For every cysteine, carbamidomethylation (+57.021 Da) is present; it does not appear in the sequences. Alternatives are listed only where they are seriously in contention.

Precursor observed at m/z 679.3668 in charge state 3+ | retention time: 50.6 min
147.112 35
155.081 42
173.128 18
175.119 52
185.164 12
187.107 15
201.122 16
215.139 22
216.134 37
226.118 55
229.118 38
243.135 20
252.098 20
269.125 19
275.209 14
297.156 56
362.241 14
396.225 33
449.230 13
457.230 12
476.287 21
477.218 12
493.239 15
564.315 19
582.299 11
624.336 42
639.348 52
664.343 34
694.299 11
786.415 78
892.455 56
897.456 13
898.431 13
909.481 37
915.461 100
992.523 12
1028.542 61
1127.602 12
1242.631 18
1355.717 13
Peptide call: [+43.0058]-KNPQAVLDVLEFYNSKK
Confidence: 0.99
PTMs: carbamylation on the N-terminus
Elemental formula: C92H146N24O28
Monoisotopic mass: 2035.0738 Da
Intensity explained: 83%
Protein: Serine/threonine-protein kinase PAK 1 (PAK1, Q13153)
Location: 119-135
Residues whose order the peaks leave open: K1-A5
Ion assignments: [(147.112, "y1"), (201.122, "LD-CO internal"), (215.139, "LE-CO internal"), (216.134, "SK internal"), (226.118, "PQ internal"), (229.118, "LD internal"), (243.135, "LE internal"), (269.125, "b2-NH3"), (275.209, "y2"), (297.156, "PQA internal"), (362.241, "y3"), (396.225, "PQAV internal"), (449.230, "y7-H2O(2+)"), (457.230, "DVLE internal"), (476.287, "y4"), (493.239, "YNSK internal"), (564.315, "y9(2+)"), (582.299, "b5"), (624.336, "PQAVLD internal"), (639.348, "y5"), (664.343, "b6-NH3"), (786.415, "y6"), (892.455, "b8-NH3"), (897.456, "y7-H2O"), (898.431, "y7-NH3"), (909.481, "b8"), (915.461, "y7"), (1028.542, "y8"), (1127.602, "y9"), (1242.631, "y10"), (1355.717, "y11")]

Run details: The sample was obtained from Homo sapiens. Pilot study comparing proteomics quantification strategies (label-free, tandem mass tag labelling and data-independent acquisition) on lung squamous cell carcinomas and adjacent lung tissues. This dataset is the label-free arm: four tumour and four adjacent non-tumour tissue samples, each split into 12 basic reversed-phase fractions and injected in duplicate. Sample conditions: material: lung tissue; clinical group: lung squamous cell carcinoma tumor; method: label-free LC-MS/MS, Q Exactive, basic reversed-phase fractionation; fraction: bRPLC fraction 02. Proteins were digested with trypsin. Note that fragmentation was by HCD.